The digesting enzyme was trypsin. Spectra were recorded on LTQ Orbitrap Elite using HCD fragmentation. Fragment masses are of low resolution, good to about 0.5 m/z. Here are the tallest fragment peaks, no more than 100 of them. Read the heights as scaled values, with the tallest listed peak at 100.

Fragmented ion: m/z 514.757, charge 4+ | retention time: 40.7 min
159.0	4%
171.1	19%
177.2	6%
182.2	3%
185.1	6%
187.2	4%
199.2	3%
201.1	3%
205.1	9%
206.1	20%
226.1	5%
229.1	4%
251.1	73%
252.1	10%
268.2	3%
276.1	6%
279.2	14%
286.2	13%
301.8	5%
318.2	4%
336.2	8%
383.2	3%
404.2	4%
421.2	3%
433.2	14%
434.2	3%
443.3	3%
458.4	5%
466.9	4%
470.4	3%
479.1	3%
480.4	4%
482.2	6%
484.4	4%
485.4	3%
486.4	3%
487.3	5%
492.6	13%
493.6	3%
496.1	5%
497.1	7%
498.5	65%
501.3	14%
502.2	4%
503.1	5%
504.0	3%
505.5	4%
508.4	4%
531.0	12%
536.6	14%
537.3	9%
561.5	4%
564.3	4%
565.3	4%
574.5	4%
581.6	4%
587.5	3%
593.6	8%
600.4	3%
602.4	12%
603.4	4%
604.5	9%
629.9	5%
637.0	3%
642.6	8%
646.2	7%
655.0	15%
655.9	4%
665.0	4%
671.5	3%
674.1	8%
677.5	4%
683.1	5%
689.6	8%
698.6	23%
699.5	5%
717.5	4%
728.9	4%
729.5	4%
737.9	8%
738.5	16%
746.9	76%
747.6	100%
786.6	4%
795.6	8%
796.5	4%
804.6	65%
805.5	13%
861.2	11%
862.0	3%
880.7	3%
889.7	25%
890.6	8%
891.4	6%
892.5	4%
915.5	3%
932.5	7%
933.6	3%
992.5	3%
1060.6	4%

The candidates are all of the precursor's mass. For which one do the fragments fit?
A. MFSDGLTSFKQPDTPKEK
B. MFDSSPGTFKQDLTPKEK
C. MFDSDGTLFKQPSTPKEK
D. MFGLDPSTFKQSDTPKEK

The answer is D, MFGLDPSTFKQSDTPKEK. b and y ions that find a matching peak: 15 for A, 16 for B, 16 for C and 29 for D.

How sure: confident
Identified fragments:
276.1	y2 +EK
501.3	y4 +PK
602.4	y5 +T
717.5	y6 +D
932.5	y8 +QS
1060.6	y9 +K
531.0	y9²⁺
604.5	y10²⁺ +F
655.0	y11²⁺ +T
698.6	y12²⁺ +S
746.9	y13²⁺ +P
861.2	y15²⁺ +LD
889.7	y16²⁺ +G
593.6	y16³⁺
642.6	y17³⁺ +F
279.2	b2 +MF
336.2	b3 +G
564.3	b5 +LD
689.6	y12-H2O²⁺
795.6	y14-H2O²⁺
251.1	a2
498.5	y13³⁺ or b9²⁺
804.6	y14²⁺ or y7
502.2	y4+i
603.4	y5+i
933.6	y8+i